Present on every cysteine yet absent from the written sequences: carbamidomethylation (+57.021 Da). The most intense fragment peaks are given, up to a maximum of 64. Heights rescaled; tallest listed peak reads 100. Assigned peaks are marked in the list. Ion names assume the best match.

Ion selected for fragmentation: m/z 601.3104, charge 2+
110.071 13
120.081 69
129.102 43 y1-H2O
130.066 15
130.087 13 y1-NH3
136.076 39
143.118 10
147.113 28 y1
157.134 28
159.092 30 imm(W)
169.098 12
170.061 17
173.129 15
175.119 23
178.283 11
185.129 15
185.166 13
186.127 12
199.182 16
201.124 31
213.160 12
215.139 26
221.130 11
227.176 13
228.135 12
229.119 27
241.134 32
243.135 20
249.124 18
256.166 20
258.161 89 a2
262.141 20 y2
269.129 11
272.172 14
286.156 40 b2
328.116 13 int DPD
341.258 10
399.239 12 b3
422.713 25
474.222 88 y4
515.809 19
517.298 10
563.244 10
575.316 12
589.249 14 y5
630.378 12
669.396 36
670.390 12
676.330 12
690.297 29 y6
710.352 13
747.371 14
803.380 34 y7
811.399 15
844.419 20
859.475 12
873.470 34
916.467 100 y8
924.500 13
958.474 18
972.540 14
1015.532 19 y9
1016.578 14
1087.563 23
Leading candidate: WVLLTDPDDK
Assignment confidence: 99%
Calculated mass: 1200.6027 Da
Error: +3.0 ppm
Intensity explained: 39%
Cleavages seen: 8 of 9
Neutral mass: 1200.606 Da
Residues whose order the peaks leave open: P7-D8

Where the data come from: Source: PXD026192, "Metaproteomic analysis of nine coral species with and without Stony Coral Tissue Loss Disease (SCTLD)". Metaproteomic survey of the coral holobiont in nine reef-building coral species sampled as apparently healthy colonies or colonies with Stony Coral Tissue Loss Disease (SCTLD), to find molecular traits of disease progression shared across species. The runs here cover six species. The sample: organism: Diploria labyrinthiformis; material: coral nubbin (tissue with skeleton). Proteins were proteolysed with trypsin. MS/MS acquired on Orbitrap Fusion Lumos.